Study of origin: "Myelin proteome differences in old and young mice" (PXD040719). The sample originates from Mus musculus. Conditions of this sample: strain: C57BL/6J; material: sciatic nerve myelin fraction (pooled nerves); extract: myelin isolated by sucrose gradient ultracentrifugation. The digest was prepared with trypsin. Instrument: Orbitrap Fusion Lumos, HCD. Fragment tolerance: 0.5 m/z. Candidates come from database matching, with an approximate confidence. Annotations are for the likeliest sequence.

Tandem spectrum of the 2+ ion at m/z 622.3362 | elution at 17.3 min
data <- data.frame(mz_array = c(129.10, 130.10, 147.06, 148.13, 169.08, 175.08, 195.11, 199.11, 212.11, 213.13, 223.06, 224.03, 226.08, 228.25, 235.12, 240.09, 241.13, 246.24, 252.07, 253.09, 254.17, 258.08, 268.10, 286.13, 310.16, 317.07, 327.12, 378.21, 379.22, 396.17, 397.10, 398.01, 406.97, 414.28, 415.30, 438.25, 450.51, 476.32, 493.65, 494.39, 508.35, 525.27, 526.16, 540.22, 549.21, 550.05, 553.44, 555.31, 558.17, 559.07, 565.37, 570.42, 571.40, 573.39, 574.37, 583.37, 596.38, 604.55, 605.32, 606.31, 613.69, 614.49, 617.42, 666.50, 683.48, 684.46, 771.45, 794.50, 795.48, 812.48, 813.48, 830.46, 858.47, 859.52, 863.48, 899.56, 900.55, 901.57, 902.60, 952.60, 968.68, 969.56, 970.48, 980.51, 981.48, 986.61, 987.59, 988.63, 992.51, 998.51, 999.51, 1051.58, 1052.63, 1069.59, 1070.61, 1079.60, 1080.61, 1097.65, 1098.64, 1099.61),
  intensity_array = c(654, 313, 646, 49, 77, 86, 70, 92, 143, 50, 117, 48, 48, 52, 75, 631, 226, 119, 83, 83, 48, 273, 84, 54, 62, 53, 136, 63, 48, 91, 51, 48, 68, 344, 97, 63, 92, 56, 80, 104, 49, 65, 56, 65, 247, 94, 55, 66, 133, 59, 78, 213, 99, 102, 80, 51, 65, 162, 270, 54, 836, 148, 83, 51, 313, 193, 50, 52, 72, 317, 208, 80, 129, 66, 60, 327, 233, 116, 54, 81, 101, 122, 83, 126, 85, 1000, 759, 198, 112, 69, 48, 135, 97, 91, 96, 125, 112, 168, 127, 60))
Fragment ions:
| m/z | ion |
|---|---|
| 147.06 | y1 |
| 246.24 | y2 |
| 414.28 | y4 |
| 570.42 | y5 |
| 683.48 | y6 |
| 812.48 | y7 |
| 899.56 | y8 |
| 450.51 | y8^2 |
| 986.61 | y9 |
| 258.08 | b2 |
| 830.46 | b7 |
| 998.51 | b9 |
| 129.10 | y1-H2O |
| 228.25 | y2-H2O |
| 553.44 | y5-NH3 |
| 666.50 | y6-NH3 |
| 794.50 | y7-H2O |
| 795.48 | y7-NH3 |
| 969.56 | y9-NH3 |
| 240.09 | b2-H2O |
| 327.12 | b3-H2O |
| 980.51 | b9-H2O |
| 1079.60 | b10-H2O |
| 317.07 | a3 |
| 1069.59 | a10 |
| 1097.65 | b10 or y10-NH3 |
| 613.69 | p-H2O^2 |
| 415.30 | y4+i |
| 571.40 | y5+i |
| 813.48 | y7+i |
| 900.55 | y8+i |
| 970.48 | y9-NH3+i |
| 987.59 | y9+i |
| 999.51 | b9+i |
Interpretation: EQSSELRPAVK
Est. probability: 99%
Elemental formula: C52H90N16O19
Calculated monoisotopic mass: 1242.6568 Da
Precursor error: +0.8 ppm
Backbone bonds with an ion: 8 of 10
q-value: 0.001
Source protein: Myelin protein P0 (Mpz, A0A5F8MPM4)
Protein positions: 281-291
Organism: Mus musculus
Neutral mass: 1242.658 Da
Cleavage: one end was not made by the enzyme
Order not fixed by the main ion series: E1-Q2, P8-A9